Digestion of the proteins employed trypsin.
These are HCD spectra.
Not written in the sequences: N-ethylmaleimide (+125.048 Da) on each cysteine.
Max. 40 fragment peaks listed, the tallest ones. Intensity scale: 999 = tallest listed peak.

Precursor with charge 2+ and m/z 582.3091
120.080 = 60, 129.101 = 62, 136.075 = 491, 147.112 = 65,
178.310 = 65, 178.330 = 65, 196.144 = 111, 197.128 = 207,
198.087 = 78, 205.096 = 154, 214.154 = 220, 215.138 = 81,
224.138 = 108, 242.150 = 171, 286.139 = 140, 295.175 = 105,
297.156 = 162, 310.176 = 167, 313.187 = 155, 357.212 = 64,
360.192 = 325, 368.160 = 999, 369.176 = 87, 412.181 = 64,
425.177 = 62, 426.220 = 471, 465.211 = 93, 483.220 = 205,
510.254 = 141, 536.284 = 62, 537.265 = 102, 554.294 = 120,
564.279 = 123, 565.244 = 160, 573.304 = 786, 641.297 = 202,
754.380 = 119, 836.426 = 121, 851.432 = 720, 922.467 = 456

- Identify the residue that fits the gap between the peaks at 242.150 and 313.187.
  Measured gap 71.037 versus residue mass 71.037: a match to alanine (A).

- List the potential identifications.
  QLAPLMAEYK
Match confidence: 0.99
Alternatives: nothing close

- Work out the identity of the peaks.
  147.112 → y1
310.176 → y2
510.254 → y4
641.297 → y5
754.380 → y6
851.432 → y7
426.220 → y7++
922.467 → y8
242.150 → b2
313.187 → b3
129.101 → y1-H2O
369.176 → y6-NH3++
224.138 → b2-H2O
295.175 → b3-H2O
836.426 → b8-H2O
214.154 → a2
573.304 → precursor-H2O++
136.075 → imm(Y)

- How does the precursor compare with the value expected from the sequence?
  With a calculated m/z of 582.3101, the error comes to -1.7 ppm.

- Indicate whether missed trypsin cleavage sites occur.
  No.